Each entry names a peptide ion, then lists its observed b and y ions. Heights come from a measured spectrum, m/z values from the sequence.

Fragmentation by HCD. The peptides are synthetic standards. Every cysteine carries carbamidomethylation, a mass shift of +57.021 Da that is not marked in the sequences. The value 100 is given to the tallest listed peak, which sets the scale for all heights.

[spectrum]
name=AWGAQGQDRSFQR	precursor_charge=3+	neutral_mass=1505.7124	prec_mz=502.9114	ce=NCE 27
	175.12 [1%] "y1"
	258.12 [8%] "b2"
	315.15 [1%] "b3"
	347.19 [1%] "y5++"
	386.18 [1%] "b4"
	404.71 [1%] "y6++"
	450.25 [1%] "y3"
	468.74 [1%] "y7++"
	497.25 [4%] "y8++"
	537.28 [1%] "y4"
	561.28 [5%] "y9++"
	596.79 [5%] "y10++"
	625.31 [100%] "y11++"
	693.38 [1%] "y5"
	718.34 [3%] "y12++"

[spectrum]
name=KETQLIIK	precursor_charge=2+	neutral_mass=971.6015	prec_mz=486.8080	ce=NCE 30
	147.11 [100%] "y1"
	258.14 [9%] "b2"
	260.20 [57%] "y2"
	300.67 [2%] "b5++"
	373.28 [16%] "y3"
	486.36 [9%] "y4"
	487.25 [11%] "b4"
	600.34 [41%] "b5"
	614.42 [8%] "y5"
	713.42 [59%] "b6"
	715.47 [77%] "y6"
	826.50 [32%] "b7"
	844.51 [85%] "y7"

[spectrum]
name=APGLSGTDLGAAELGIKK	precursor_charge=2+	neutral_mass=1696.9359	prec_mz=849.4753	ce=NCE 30
	147.11 [29%] "y1"
	483.26 [71%] "b6"
	500.31 [6%] "y10++"
	557.83 [4%] "y11++"
	584.30 [33%] "b7"
	608.35 [10%] "y12++"
	699.33 [14%] "b8"
	776.42 [5%] "b17++"
	812.41 [16%] "b9"
	886.54 [33%] "y9"
	999.62 [31%] "y10"
	1114.65 [41%] "y11"
	1215.69 [100%] "y12"

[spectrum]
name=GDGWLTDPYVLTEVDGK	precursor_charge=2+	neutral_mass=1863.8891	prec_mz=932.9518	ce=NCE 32
	147.11 [2%] "y1"
	173.06 [2%] "b2"
	204.13 [18%] "y2"
	230.08 [3%] "b3"
	319.16 [20%] "y3"
	416.16 [27%] "b4"
	418.23 [16%] "y4"
	529.24 [18%] "b5"
	547.27 [14%] "y5"
	648.32 [32%] "y6"
	745.32 [6%] "b7"
	761.40 [41%] "y7"
	818.42 [2%] "y14++"
	860.47 [15%] "y8"
	1023.54 [8%] "y9"
	1120.59 [100%] "y10"
	1235.62 [33%] "y11"
	1336.66 [47%] "y12"
	1449.75 [21%] "y13"

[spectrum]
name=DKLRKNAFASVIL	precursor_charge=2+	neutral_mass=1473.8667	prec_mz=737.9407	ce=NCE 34
	132.10 [4%] "y1"
	244.13 [9%] "b2"
	245.19 [39%] "y2"
	357.21 [4%] "b3"
	378.23 [1%] "b6++"
	413.75 [7%] "b7++"
	487.28 [20%] "b8++"
	513.31 [9%] "b4"
	522.80 [42%] "b9++"
	566.32 [95%] "b10++"
	615.85 [100%] "b11++"
	641.41 [6%] "b5"
	649.39 [3%] "y6"
	672.39 [22%] "b12++"
	755.45 [6%] "b6"
	826.49 [12%] "b7"
	973.56 [14%] "b8"
	1044.59 [18%] "b9"
	1131.63 [12%] "b10"
	1230.70 [20%] "b11"
	1343.78 [1%] "b12"

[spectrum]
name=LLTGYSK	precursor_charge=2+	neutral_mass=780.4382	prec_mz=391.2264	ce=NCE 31
	147.11 [14%] "y1"
	227.18 [15%] "b2"
	234.14 [32%] "y2"
	397.21 [13%] "y3"
	454.23 [19%] "y4"
	555.28 [100%] "y5"
	668.36 [32%] "y6"

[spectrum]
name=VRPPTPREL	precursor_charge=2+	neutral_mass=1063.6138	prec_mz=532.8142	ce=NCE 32
	132.10 [1%] "y1"
	256.18 [37%] "b2"
	356.70 [1%] "y6++"
	402.75 [8%] "b7++"
	405.23 [25%] "y7++"
	467.27 [4%] "b8++"
	483.28 [2%] "y8++"
	514.30 [2%] "y4"
	551.33 [9%] "b5"
	615.35 [1%] "y5"
	712.40 [6%] "y6"
	809.45 [100%] "y7"

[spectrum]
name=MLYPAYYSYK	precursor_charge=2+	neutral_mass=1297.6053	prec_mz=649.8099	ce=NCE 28
	147.11 [2%] "y1"
	245.13 [47%] "b2"
	310.18 [2%] "y2"
	397.21 [5%] "y3"
	408.20 [9%] "b3"
	446.22 [29%] "y7++"
	527.75 [17%] "y8++"
	560.27 [7%] "y4"
	723.33 [8%] "y5"
	794.37 [12%] "y6"
	891.42 [100%] "y7"
	1054.49 [41%] "y8"
	1167.57 [6%] "y9"

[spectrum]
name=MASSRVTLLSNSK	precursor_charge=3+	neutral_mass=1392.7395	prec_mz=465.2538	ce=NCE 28
	147.11 [4%] "y1"
	203.08 [8%] "b2"
	234.14 [6%] "y2"
	274.66 [1%] "y5++"
	290.12 [1%] "b3"
	348.19 [2%] "y3"
	367.19 [1%] "b7++"
	435.22 [8%] "y4"
	509.31 [1%] "y9++"
	533.25 [1%] "b5"
	548.30 [6%] "y5"
	552.82 [4%] "y10++"
	596.34 [82%] "y11++"
	631.86 [100%] "y12++"
	661.39 [3%] "y6"
	733.37 [1%] "b7"
	762.44 [2%] "y7"
	846.45 [2%] "b8"
	861.50 [1%] "y8"
	959.53 [1%] "b9"
	1046.57 [1%] "b10"

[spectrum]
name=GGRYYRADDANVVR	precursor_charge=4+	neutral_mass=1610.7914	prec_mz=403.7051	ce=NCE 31
	115.05 [1%] "b2"
	175.12 [31%] "y1"
	187.13 [1%] "y3++"
	271.15 [1%] "b3"
	274.19 [39%] "y2"
	313.82 [1%] "b8+++"
	352.16 [1%] "b9+++"
	373.26 [13%] "y3"
	377.19 [3%] "b6++"
	412.71 [1%] "b7++"
	470.23 [13%] "b8++"
	487.30 [6%] "y4"
	527.74 [100%] "b9++"
	563.26 [22%] "b10++"
	597.28 [1%] "b5"
	620.28 [20%] "b11++"

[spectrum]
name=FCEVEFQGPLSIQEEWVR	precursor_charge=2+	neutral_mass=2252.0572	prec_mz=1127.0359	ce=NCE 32
	175.12 [13%] "y1"
	274.19 [8%] "y2"
	308.11 [36%] "b2"
	437.15 [55%] "b3"
	460.27 [14%] "y3"
	536.22 [20%] "b4"
	589.31 [11%] "y4"
	628.84 [1%] "y10++"
	657.35 [1%] "y11++"
	665.26 [16%] "b5"
	718.35 [12%] "y5"
	812.33 [6%] "b6"
	846.41 [25%] "y6"
	940.39 [4%] "b7"
	959.49 [15%] "y7"
	997.41 [4%] "b8"
	1046.53 [23%] "y8"
	1159.61 [2%] "y9"
	1207.55 [2%] "b10"
	1256.66 [45%] "y10"
	1313.68 [100%] "y11"
	1441.74 [37%] "y12"
	1588.81 [34%] "y13"
	1717.85 [21%] "y14"
	1816.92 [6%] "y15"
	1945.97 [2%] "y16"

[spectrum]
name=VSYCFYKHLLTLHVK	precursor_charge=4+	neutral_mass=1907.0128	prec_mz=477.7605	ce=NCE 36
	147.11 [100%] "y1"
	187.11 [11%] "b2"
	246.18 [54%] "y2"
	383.24 [29%] "y3"
	480.80 [16%] "y8++"
	496.32 [14%] "y4"
	520.29 [3%] "y12+++"
	544.85 [3%] "y9++"
	597.37 [36%] "y5"
	626.38 [4%] "y10++"
	699.92 [12%] "y11++"
	710.46 [36%] "y6"
	779.93 [32%] "y12++"
	823.54 [27%] "y7"
	960.60 [35%] "y8"